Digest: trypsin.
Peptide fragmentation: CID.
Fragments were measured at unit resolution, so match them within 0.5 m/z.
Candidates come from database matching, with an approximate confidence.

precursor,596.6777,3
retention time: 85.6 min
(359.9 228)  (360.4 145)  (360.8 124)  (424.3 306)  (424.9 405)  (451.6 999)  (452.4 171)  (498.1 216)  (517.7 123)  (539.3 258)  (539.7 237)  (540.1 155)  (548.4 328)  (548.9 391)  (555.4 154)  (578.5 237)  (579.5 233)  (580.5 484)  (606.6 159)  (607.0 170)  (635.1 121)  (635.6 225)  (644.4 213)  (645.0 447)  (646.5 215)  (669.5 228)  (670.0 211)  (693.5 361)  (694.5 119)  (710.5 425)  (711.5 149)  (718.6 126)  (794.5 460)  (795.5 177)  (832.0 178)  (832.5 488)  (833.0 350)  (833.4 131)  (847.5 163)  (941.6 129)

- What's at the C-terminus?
  K = lysine.

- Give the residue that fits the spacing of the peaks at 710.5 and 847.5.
  The gap amounts to 137.0; the matching residue is histidine (H) at residue mass 137.1.

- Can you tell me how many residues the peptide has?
  Length: 9 residues.

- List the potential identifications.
  (tmtpro)-EIYHFTLEK(tmtpro)
Conf.: very strong, 99%

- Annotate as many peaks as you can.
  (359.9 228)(?)  (360.4 145)(?)  (360.8 124)(?)  (424.3 306)(b4++)  (424.9 405)(?)  (451.6 999)(y1)  (452.4 171)(y1 iso1)  (498.1 216)(b5++)  (517.7 123)(?)  (539.3 258)(?)  (539.7 237)(?)  (540.1 155)(?)  (548.4 328)(b6++)  (548.9 391)(?)  (555.4 154)(?)  (578.5 237)(?)  (579.5 233)(?)  (580.5 484)(y2)  (606.6 159)(?)  (607.0 170)(?)  (635.1 121)(?)  (635.6 225)(?)  (644.4 213)(?)  (645.0 447)(?)  (646.5 215)(?)  (669.5 228)(?)  (670.0 211)(?)  (693.5 361)(y3)  (694.5 119)(y3 iso1)  (710.5 425)(b3)  (711.5 149)(b3 iso1)  (718.6 126)(?)  (794.5 460)(y4)  (795.5 177)(y4 iso1)  (832.0 178)(?)  (832.5 488)(?)  (833.0 350)(?)  (833.4 131)(?)  (847.5 163)(b4)  (941.6 129)(y5)

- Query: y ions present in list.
  y1, y2, y3, y4 and y5.

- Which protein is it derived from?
  COP9 signalosome complex subunit 4 (COPS4, Q9BT78), residues 83 to 91.